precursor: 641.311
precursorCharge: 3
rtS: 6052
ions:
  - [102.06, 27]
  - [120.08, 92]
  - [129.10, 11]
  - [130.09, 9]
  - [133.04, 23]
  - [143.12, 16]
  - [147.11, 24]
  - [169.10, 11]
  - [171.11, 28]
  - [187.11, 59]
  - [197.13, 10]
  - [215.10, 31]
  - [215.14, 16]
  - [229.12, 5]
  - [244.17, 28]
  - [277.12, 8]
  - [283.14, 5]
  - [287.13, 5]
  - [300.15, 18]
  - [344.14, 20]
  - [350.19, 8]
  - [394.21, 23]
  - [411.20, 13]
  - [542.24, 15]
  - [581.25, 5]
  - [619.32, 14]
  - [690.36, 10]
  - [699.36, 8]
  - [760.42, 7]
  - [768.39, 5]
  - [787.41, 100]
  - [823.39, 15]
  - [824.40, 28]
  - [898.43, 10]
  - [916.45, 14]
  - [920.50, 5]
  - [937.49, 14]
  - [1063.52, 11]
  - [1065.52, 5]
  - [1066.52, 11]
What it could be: {"VAEITNAC(+57.02)FEPANQMVK": "very strong"}
Calculated monoisotopic mass: 1920.9074 Da
Matched intensity: 68%
Bond coverage: 9 of 16
Precursor neutral mass: 1920.911 Da
Explained peaks:
imm E	102.06
imm F	120.08
y1-H2O	129.10
y1-NH3	130.09
imm C(cam)	133.04
a2	143.12
y1	147.11
int(PA)	169.10
b2	171.11
int(IT-H2O)	197.13
int(IT)	215.14
int(FE)	277.12
int(PAN)	283.14
int(TNA)	287.13
b3	300.15
y7++	394.21
int(PANQ)	411.20
int(PANQM)	542.24
y5	619.32
y6	690.36
b7	699.36
y7	787.41
y8-H2O	898.43
y8	916.45
y9	1063.52

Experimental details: Sample source (organism): Homo sapiens. Recorded for this sample: method: Q Exactive, LC-MS/MS. The method of fragmentation was HCD.